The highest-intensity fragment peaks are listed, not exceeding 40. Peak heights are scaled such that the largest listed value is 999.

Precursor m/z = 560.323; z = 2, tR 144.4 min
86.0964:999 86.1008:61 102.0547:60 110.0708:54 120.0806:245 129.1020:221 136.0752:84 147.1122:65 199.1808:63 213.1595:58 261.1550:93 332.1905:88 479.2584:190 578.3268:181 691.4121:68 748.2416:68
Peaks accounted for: y1 +K (147.11), y2 +N (261.16), y3 +A (332.19), y4 +F (479.26), y5 +V (578.33), y6 +L (691.41), y1-H2O (129.10), LV internal (213.16), immonium L/I (86.10), immonium F (120.08)
Sequence: DSLILVFANK, tentative; alternatively DSILLVFANK, tentative

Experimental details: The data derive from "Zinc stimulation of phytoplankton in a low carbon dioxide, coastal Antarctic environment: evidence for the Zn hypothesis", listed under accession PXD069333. The sample: organism: marine phytoplankton community (marine metagenome); material: seawater particulate biomass on GFF filter; setting: coastal Antarctic surface ocean, shipboard incubation. Cleaved with trypsin. Acquisition instrument: Orbitrap Fusion.